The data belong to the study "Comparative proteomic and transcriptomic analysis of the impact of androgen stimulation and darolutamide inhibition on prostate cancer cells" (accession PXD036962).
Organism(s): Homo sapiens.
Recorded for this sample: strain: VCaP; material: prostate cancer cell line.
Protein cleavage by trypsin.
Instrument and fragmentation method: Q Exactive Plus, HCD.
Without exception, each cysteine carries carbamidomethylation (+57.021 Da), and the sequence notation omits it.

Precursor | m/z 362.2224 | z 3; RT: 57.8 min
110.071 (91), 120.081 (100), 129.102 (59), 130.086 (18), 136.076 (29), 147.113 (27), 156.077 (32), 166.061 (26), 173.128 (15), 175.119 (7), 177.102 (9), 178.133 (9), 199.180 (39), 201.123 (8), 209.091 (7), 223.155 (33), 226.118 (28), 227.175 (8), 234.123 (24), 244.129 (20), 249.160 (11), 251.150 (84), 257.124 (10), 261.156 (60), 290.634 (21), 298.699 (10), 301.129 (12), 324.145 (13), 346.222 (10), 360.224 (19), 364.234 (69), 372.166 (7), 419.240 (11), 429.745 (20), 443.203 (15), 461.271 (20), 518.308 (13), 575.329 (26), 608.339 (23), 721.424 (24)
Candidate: LLHIFTVNK, confident, 99%
Modifications: none; Error: +1.2 ppm; Bond coverage: 7 of 8; Neutral mass: 1083.645 Da; Residues whose order the peaks leave open: none
Peaks accounted for: Imm-F (120.081), Imm-H (110.071), internal LH (251.150), b3 (364.234), y2 (261.156), y1-H2O (129.102), a2 (199.180), internal LH-CO (223.155), y1 (147.113), y6 (721.424), y5 (608.339), y7++ (429.745), y4 (461.271), y2-NH3 (244.129), y3 (360.224), y1-NH3 (130.086), internal TV-CO (173.128), b3-H2O (346.222), internal TV (201.123), b2 (227.175)